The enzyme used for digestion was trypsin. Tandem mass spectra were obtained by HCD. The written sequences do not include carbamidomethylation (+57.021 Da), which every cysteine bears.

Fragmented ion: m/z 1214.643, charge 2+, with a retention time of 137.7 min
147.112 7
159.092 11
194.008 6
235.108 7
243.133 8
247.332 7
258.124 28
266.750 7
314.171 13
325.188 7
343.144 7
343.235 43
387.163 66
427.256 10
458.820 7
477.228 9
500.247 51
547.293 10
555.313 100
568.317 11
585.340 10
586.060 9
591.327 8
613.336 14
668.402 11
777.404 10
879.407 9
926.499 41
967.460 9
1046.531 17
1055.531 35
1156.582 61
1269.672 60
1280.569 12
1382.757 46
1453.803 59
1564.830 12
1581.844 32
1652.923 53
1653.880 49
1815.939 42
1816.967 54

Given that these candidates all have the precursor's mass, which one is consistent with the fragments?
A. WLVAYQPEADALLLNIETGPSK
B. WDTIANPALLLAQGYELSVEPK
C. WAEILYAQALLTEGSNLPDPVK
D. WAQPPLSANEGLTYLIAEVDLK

Candidate C.

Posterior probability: 0.99
Fragment assignments: y5 (555.313) | b3 (387.163) | y11 (1156.582) | y12 (1269.672) | y14 (1453.803) | b4 (500.247) | y13 (1382.757) | y3 (343.235) | y17 (1815.939) | y9 (926.499) | y10 (1055.531) | y15 (1581.844) | b2 (258.124) | b9 (1046.531) | b5 (613.336) | int(AEI) (314.171) | y15-NH3 (1564.830) | y6 (668.402) | imm(W) (159.092) | int(AEIL) (427.256) | a5 (585.340) | int(EI) (243.133) | y1 (147.112) | int(NLP) (325.188) | int(YA) (235.108)